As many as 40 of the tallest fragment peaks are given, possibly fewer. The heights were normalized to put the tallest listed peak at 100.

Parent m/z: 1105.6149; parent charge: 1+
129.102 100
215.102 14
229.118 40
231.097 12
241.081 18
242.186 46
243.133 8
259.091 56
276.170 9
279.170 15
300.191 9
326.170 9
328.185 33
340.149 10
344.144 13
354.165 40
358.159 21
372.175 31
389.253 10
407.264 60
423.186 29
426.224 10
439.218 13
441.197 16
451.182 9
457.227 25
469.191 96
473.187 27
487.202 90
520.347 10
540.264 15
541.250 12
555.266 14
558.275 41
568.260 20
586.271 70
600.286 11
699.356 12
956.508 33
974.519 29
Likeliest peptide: EELDVLKFL [secure, 99%]
Matched intensity: 70%
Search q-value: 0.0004
Assignments:
129.102 100 n/a
215.102 14 DV internal
229.118 40 LD internal
231.097 12 a2
241.081 18 n/a
242.186 46 LK internal
243.133 8 EL internal
259.091 56 b2
276.170 9 KF internal
279.170 15 y2
300.191 9 n/a
326.170 9 n/a
328.185 33 LDV internal
340.149 10 ELD-H2O internal
344.144 13 n/a
354.165 40 n/a
358.159 21 ELD internal
372.175 31 b3
389.253 10 y3-H2O
407.264 60 y3
423.186 29 n/a
426.224 10 n/a
439.218 13 n/a
441.197 16 n/a
451.182 9 n/a
457.227 25 ELDV internal
469.191 96 b4-H2O
473.187 27 n/a
487.202 90 b4
520.347 10 y4
540.264 15 n/a
541.250 12 n/a
555.266 14 n/a
558.275 41 a5
568.260 20 b5-H2O
586.271 70 b5
600.286 11 n/a
699.356 12 b6
956.508 33 b8-H2O
974.519 29 b8

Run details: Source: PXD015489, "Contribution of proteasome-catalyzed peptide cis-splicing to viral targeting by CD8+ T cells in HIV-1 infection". Species of origin: Homo sapiens. Experimental condition: strain: C8166; material: T cell line cells; treatment: HIV-1 IIIB infection; extract: HLA class I-bound peptides (W6/32 immunoprecipitation). The experiment did not involve protease digestion of the sample. Mass spectrometer used: Orbitrap Fusion Lumos.